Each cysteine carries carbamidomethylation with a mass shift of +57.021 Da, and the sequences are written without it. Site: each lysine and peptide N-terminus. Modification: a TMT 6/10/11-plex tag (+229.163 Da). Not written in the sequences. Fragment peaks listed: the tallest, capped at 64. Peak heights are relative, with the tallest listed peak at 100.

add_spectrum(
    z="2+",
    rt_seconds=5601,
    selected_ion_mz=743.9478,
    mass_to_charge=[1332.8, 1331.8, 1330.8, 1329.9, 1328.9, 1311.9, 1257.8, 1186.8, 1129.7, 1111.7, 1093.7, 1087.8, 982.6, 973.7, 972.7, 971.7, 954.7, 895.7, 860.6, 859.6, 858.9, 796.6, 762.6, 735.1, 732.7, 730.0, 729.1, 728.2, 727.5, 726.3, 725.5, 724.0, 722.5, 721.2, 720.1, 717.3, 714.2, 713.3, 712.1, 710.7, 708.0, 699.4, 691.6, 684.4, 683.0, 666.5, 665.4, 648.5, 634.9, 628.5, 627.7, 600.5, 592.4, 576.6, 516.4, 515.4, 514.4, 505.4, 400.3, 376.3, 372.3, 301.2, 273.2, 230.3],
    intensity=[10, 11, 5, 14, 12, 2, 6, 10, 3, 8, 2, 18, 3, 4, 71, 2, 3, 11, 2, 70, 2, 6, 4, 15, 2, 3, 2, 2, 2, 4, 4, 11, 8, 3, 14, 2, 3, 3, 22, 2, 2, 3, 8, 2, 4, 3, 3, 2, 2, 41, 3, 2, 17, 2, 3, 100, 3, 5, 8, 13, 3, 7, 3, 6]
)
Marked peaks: 376.3 -> y1 | 505.4 -> y2 | 592.4 -> y3 | 691.6 -> y4 | 762.6 -> y5 | 859.6 -> y6 | 972.7 -> y7 | 1087.8 -> y8 | 1186.8 -> y9 | 301.2 -> b1 | 400.3 -> b2 | 515.4 -> b3 | 628.5 -> b4 | 725.5 -> b5 | 796.6 -> b6 | 895.7 -> b7 | 982.6 -> b8 | 1111.7 -> b9 | 1093.7 -> b9-H2O | 273.2 -> a1 | 372.3 -> a2 | 600.5 -> a4 | 735.1 -> precursor-H2O(2+) | 516.4 -> b3 13C | 860.6 -> y6 13C | 973.7 -> y7 13C
Best match: AVDLPAVSEK (very strong)
Molecular formula: C61[13C]8H117N13[15N]2O20
Precursor error: +0.1 ppm
Share of listed intensity explained: 70%
Backbone bonds with an ion: 9 of 9
Protein match: Pyruvate kinase PKM (PKM, P14618)
Protein positions: 215-224
Protein's organism: Homo sapiens
Observed mass: 1485.881 Da
Peptide ends: one end was not made by the enzyme

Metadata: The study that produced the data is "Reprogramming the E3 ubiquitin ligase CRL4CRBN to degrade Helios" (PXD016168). Sample origin: Homo sapiens. Experimental condition: run type: fraction series; strain: Jurkat; material: cells; health: T-cell acute lymphoblastic leukemia cell line; time: 4 hours; tmt channels: vehicle (DMSO) x3, ALV1 1 µM, ALV2 1 µM; fraction: 18. Cleaved with trypsin. MS2 spectra: CID, acquired on Orbitrap Fusion Lumos. The fragment scans are low resolution (about ±0.5 m/z).